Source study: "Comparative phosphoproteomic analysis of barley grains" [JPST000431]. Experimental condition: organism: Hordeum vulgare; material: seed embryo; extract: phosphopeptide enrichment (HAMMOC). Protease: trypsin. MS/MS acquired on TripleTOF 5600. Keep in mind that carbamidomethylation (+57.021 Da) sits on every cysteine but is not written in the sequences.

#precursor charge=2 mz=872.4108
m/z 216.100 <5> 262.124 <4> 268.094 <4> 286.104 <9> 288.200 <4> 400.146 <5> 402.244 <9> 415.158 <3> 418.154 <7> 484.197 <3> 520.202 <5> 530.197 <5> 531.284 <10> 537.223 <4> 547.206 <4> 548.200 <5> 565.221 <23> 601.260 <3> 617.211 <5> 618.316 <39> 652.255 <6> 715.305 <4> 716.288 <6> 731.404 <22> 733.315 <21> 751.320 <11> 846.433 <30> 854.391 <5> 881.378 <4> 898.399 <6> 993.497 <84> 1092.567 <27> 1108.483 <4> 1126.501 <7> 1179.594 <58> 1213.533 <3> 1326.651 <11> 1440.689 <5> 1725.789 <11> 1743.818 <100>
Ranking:
1) DSTNFSVFDISENLR (very high)
Formula: C75H114N20O28 | Monoisotopic mass: 1742.8111 Da | Error: -2.3 ppm | Bonds covered: 11 of 14 | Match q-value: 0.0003 | Observed mass: 1742.807 Da | Stretches of unproven order: D1-T3, L14-R15
Peak assignments:
m/z 216.100 <5> [?] 262.124 <4> [?] 268.094 <4> [?] 286.104 <9> [b3-H2O] 288.200 <4> [y2] 400.146 <5> [b4-H2O] 402.244 <9> [y3] 415.158 <3> [?] 418.154 <7> [b4] 484.197 <3> [?] 520.202 <5> [?] 530.197 <5> [?] 531.284 <10> [y4] 537.223 <4> [?] 547.206 <4> [b5-H2O] 548.200 <5> [b5-NH3] 565.221 <23> [b5] 601.260 <3> [?] 617.211 <5> [?] 618.316 <39> [y5] 652.255 <6> [b6] 715.305 <4> [?] 716.288 <6> [?] 731.404 <22> [y6] 733.315 <21> [b7-H2O] 751.320 <11> [b7] 846.433 <30> [y7] 854.391 <5> [?] 881.378 <4> [?] 898.399 <6> [b8] 993.497 <84> [y8] 1092.567 <27> [y9] 1108.483 <4> [b10-H2O] 1126.501 <7> [b10] 1179.594 <58> [y10] 1213.533 <3> [b11] 1326.651 <11> [y11] 1440.689 <5> [y12] 1725.789 <11> [?] 1743.818 <100> [prec]